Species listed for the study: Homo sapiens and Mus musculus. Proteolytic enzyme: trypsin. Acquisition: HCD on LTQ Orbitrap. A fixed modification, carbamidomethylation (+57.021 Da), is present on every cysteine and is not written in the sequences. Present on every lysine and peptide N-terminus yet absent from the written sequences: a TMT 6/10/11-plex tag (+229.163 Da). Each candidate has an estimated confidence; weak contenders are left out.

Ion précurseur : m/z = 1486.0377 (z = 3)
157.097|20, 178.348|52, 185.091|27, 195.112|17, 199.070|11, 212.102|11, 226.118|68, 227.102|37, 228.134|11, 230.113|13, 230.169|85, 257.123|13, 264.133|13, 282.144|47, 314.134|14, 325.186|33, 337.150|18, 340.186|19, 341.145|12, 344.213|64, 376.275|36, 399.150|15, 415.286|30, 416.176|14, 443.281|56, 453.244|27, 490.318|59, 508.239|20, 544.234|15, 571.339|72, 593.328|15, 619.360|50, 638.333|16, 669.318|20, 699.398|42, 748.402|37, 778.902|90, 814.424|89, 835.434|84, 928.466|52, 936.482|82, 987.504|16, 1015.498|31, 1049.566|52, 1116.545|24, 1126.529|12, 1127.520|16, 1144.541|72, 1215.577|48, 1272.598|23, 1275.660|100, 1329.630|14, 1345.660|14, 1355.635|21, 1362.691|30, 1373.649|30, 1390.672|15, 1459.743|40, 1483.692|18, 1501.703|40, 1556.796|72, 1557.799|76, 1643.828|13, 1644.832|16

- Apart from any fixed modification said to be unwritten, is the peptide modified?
  None.

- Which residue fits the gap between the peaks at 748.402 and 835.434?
  For a gap of 87.032, the match is serine (S), with residue mass 87.032.

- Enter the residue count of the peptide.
  It contains 37 residues.

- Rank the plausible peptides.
  1) NVQQDNSEAGTQPQVQTDAQQTSQSPPSPELTSEENK, probability 90%

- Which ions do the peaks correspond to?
  157.10: int SP-CO
185.09: int SP
195.11: int PP
212.10: int TQ-H2O
226.12: int QP
227.10: int PE
228.13: int VQ
230.11: int TQ
230.17: intact tag
257.12: int QQ
264.13: int SPP-H2O
282.14: int SPP
314.13: int SPE
325.19: int PQV
340.19: int PEL
344.21: b1
376.28: y1
415.29: a2
416.18: int QTDA
443.28: b2
453.24: int QPQV
490.32: y2
508.24: int PPSPE
571.34: b3
619.36: y3
638.33: y9²⁺
669.32: int PQVQTD
699.40: b4
748.40: y4
778.90: y12²⁺
814.42: b5
835.43: y5
928.47: b6
936.48: y6
987.50: a7
1015.50: b7
1049.57: y7
1116.55: a8
1126.53: b8-H2O
1127.52: b8-NH3
1144.54: b8
1215.58: b9
1272.60: b10
1275.66: y9
1345.66: y10-NH3
1355.64: b11-H2O
1362.69: y10
1373.65: b11
1459.74: y11
1483.69: b12-H2O
1501.70: b12
1556.80: y12
1557.80: y12+i
1643.83: y13
1644.83: y13+i